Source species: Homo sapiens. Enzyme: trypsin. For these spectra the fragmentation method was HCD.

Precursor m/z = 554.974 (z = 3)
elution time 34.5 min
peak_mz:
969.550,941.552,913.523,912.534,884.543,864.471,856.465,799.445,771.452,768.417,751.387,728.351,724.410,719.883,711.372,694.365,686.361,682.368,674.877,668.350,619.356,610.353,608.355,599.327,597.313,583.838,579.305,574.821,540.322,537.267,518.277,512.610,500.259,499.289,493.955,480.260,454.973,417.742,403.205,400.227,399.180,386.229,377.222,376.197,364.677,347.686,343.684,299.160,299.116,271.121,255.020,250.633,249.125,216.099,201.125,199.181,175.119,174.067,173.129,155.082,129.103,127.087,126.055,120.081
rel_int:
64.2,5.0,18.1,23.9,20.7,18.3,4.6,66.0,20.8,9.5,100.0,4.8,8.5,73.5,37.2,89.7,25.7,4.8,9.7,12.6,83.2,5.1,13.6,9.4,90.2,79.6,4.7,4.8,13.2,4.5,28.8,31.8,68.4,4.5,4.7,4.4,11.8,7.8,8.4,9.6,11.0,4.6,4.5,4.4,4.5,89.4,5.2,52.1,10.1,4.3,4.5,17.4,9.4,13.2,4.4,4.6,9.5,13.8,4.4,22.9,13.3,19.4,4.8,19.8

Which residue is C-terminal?
R (arginine).

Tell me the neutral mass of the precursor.
First m/z − 1.00728, then × 3: 1661.900 Da.

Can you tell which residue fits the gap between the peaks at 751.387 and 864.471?
The gap equals 113.084 and corresponds to leucine or isoleucine (L/I), which has a residue mass of 113.084.

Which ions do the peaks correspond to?
- y1 +R, 175.119
- y5, 403.205
- y7 +PP, 597.313
- y7^2, 299.160
- y8 +P, 694.365
- y8^2, 347.686
- y9 +G, 751.387
- y9^2, 376.197
- y10 +L, 864.471
- b5, 500.259
- b5^2, 250.633
- b6 +V, 599.327
- b7 +S, 686.361
- b7^2, 343.684
- b8 +L, 799.445
- b8^2, 400.227
- b9 +L, 912.534
- b10 +G, 969.550
- b7-H2O, 668.350
- a8, 771.452
- a10, 941.552
- int. GP-CO, 127.087
- int. GP, 155.082
- int. SL-CO, 173.129
- int. SL, 201.125
- int. SQ, 216.099

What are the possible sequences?
AGRSQVSLLGPPPGGGGR 99%

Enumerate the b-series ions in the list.
b5, b6, b7, b8, b9 and b10.